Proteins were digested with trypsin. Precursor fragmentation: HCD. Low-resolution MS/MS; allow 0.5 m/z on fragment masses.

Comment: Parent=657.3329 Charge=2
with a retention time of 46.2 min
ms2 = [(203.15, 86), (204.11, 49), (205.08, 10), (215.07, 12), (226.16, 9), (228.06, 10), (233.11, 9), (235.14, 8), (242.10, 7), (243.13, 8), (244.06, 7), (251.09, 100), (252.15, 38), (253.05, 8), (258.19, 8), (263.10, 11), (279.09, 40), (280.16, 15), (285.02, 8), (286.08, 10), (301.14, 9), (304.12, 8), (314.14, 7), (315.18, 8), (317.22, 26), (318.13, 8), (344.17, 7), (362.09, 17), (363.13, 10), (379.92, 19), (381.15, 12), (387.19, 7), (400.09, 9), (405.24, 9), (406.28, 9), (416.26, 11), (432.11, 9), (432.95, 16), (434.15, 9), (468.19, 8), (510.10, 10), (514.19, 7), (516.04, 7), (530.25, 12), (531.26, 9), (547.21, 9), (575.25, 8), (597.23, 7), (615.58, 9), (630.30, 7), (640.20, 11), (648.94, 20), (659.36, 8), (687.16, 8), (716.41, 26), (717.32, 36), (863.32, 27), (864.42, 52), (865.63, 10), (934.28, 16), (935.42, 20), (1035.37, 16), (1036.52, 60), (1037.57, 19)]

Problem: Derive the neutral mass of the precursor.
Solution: Subtract 1.00728 from the m/z and multiply the result by 2: 1312.651 Da.

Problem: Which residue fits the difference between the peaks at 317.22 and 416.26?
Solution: The gap amounts to 99.04; the matching residue is valine (V) at residue mass 99.07.

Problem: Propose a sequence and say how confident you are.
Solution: FMTAFGENVLGK - secure, 99%

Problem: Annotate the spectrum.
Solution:
251.09 a2
279.09 b2
317.22 y3
362.09 b3-H2O
379.92 b3
416.26 y4
432.11 y8^2
530.25 y5
659.36 y6
716.41 y7
863.32 y8
934.28 y9
1035.37 y10

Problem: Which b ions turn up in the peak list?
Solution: b2 and b3.